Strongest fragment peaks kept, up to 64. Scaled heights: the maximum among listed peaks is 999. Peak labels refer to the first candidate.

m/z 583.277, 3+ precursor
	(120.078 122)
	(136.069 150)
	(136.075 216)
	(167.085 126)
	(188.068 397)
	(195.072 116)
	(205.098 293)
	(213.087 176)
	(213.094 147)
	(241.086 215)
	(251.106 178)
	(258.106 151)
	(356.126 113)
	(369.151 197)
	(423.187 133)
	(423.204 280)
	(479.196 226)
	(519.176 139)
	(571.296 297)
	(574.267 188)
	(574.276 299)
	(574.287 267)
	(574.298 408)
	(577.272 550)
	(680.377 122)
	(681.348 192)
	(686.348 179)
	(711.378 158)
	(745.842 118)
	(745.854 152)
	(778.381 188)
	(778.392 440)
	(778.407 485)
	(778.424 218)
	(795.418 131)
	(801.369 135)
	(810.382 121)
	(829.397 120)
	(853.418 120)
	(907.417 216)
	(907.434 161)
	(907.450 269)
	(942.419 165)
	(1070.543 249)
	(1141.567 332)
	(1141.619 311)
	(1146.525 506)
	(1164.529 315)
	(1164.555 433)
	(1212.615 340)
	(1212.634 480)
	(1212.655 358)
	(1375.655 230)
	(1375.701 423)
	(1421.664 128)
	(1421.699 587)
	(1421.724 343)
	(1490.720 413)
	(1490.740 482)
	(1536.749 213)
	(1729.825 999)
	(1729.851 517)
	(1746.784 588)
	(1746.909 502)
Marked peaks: 686.348 is y5, 801.369 is y6 +D, 1070.543 is y8 +IR, 1141.567 is y9 +A, 571.296 is y9(2+), 1212.615 is y10 +A, 1375.655 is y11 +Y, 1490.720 is y12 +D, 745.854 is y12(2+), 810.382 is y13(2+) +E, 258.106 is b2 +QE, 241.086 is b2-NH3, 519.176 is b4-NH3, 577.272 is precursor-H2O(3+), 120.078 is F immonium, 136.075 is Y immonium
Candidate: QEDYAAIRDNYFRS (0.99)
Modified residues: none
Elemental formula: C76H110N22O26
Theoretical neutral mass: 1746.7962 Da
Observed mass: 1746.809 Da

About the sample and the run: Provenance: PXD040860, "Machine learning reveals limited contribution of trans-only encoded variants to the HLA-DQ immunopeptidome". Derived from Homo sapiens. Sample conditions: run type: fraction series; strain: IHW09063; material: HLA-homozygous B lymphoblastoid cells; medium: RPMI with 15% fetal bovine serum and sodium pyruvate; extract: HLA-DQ-bound peptides (SPVL3 antibody affinity eluate); fraction: RP-HPLC fraction 20. These peptides were analyzed without prior protease digestion. Which instrument? TripleTOF 5600.